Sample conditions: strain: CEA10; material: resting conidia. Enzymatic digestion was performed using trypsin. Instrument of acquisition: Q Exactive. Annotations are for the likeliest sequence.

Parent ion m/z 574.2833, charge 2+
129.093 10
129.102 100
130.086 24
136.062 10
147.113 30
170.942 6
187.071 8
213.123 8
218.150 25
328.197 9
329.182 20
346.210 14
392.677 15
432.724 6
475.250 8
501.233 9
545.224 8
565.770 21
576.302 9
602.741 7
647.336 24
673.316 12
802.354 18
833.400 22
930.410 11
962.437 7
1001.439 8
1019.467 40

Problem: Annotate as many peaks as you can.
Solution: y1 = 147.113, y2 = 218.150, y3 = 346.210, y4 = 475.250, y5 = 576.302, y6 = 647.336, y8 = 833.400, y9 = 962.437, y10 = 1019.467, b5 = 501.233, b7 = 673.316, b8 = 802.354, b9 = 930.410, b10 = 1001.439, y1-H2O = 129.102, y1-NH3 = 130.086, y3-H2O = 328.197, y3-NH3 = 329.182, b8-H2O++ = 392.677, precursor-NH3++ = 565.770, int. GE = 187.071

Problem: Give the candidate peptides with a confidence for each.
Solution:
- KGEGEATEQAK	very strong, 99%

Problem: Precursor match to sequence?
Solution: Calculation gives m/z 574.2831, hence an error of +0.3 ppm.

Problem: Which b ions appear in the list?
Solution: b5, b7, b8, b9 and b10.